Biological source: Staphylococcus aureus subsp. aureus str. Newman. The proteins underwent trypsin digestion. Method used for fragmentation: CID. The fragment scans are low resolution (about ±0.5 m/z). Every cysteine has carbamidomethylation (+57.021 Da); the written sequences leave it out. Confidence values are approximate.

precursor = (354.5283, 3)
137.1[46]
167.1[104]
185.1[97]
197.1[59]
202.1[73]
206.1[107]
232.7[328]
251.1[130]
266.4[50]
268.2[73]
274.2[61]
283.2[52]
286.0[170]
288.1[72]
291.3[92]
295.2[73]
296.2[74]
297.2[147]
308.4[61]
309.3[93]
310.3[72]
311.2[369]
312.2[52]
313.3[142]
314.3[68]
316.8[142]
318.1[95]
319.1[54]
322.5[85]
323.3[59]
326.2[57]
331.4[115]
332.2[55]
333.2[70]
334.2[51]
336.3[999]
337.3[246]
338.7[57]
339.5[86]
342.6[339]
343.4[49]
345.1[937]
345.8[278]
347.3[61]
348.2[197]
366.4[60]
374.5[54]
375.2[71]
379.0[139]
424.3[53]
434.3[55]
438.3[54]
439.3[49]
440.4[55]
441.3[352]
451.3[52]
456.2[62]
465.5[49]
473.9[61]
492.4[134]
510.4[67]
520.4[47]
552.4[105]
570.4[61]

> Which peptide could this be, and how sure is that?
1. IHQIEQQR[Label:13C(6)15N(4)] [confident, 98%]

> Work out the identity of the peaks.
167.1 is y1-H2O; 185.1 is y1; 251.1 is b2; 286.0 is y4²⁺; 311.2 is b5²⁺; 313.3 is y2; 342.6 is y5²⁺; 441.3 is y3; 492.4 is b4; 570.4 is y4

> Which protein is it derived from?
Bifunctional protein PyrR (pyrR, A6QG99), residues 53 to 60.

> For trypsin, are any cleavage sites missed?
Zero.

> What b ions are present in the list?
b2, b4 and b5.